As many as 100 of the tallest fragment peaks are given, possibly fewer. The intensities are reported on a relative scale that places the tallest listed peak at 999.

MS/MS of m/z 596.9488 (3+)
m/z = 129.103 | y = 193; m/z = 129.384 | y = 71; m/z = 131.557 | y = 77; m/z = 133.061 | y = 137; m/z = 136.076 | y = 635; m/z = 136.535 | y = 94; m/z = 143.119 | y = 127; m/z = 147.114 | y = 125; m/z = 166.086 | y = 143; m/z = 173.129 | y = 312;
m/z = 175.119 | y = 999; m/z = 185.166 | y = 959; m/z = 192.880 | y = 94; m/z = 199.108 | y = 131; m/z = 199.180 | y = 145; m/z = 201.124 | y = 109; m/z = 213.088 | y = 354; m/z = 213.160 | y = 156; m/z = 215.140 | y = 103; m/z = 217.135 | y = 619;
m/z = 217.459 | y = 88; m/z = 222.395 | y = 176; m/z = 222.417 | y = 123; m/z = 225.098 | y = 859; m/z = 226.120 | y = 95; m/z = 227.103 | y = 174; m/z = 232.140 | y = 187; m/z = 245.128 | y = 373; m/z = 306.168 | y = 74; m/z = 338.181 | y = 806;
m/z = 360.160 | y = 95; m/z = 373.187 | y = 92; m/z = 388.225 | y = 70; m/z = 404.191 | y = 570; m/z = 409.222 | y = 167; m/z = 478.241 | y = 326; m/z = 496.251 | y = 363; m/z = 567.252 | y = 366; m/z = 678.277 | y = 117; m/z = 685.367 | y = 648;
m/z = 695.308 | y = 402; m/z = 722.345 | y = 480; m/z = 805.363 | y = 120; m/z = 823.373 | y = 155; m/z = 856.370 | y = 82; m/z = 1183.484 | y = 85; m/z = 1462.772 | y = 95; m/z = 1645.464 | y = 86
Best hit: SHIASPEPFQQYGGDR
Estimated probability: 99%
Calculated mass: 1787.8227 Da | Share of listed intensity explained: 60% | Backbone bonds with an ion: 10 of 15 | Source protein: Uncharacterized protein (SMACR_00867, A0A8S9A678) | Residues: 490-505 | Protein's organism: Sordaria macrospora
Peak assignments:
Imm-Y: 136.08
y1: 175.12
internal PE-CO: 199.11
internal PF-CO: 217.14
b2: 225.10
internal PE: 227.10
internal PF: 245.13
b3: 338.18
internal PFQ: 373.19
y4: 404.19
b4: 409.22
b5-H2O: 478.24
b5: 496.25
y5: 567.25
y6-NH3: 678.28
y6: 695.31
b7: 722.35
y7-H2O: 805.36
y7: 823.37

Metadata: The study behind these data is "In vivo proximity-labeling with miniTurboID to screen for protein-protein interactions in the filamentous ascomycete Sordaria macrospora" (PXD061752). Sample species: Sordaria macrospora. Recorded for this sample: material: mycelium, biotin affinity-enriched proteins; medium: Biomalt maize medium. Digestion of the proteins employed trypsin. Run on Q Exactive HF. These are deconvoluted peaks, so an ion of higher charge, the precursor included, can appear at its 1+ m/z.